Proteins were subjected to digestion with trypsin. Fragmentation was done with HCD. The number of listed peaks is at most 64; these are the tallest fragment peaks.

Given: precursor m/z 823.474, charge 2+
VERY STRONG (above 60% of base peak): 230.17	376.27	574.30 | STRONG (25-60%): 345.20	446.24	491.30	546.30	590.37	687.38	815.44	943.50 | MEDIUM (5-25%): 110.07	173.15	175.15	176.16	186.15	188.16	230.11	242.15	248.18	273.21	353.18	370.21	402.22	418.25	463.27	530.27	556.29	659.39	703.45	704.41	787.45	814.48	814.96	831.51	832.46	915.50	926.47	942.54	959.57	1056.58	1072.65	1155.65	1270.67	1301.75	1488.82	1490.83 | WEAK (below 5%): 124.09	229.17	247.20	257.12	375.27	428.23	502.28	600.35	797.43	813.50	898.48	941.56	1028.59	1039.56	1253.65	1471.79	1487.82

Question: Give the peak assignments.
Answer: 230.11 -> internal-TQ, 230.17 -> tag ion, 242.15 -> internal-QL, 257.12 -> internal-QQ, 345.20 -> b1+, 370.21 -> internal-QLQ, 376.27 -> y1+, 418.25 -> a2+, 428.23 -> b2-H2O+, 446.24 -> b2+, 491.30 -> y2+, 546.30 -> a3+, 556.29 -> b3-H2O+, 574.30 -> b3+, 590.37 -> y3+, 659.39 -> a4+, 687.38 -> b4+, 703.45 -> y4+, 787.45 -> a5+, 797.43 -> b5-H2O+, 813.50 -> y5-H2O+, 814.96 -> precursor-NH3++, 815.44 -> b5+, 831.51 -> y5+, 915.50 -> a6+, 926.47 -> b6-NH3+, 941.56 -> y6-H2O+, 942.54 -> y6-NH3+, 943.50 -> b6+, 959.57 -> y6+, 1028.59 -> a7+, 1039.56 -> b7-NH3+, 1056.58 -> b7+, 1072.65 -> y7+, 1155.65 -> b8+, 1253.65 -> b9-NH3+, 1270.67 -> b9+, 1301.75 -> y9+

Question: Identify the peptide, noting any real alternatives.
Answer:
* (+229.16)-DTQLQQIVDK(+229.16), 0.99

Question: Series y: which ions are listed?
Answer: y1, y2, y3, y4, y5, y6, y7 and y9.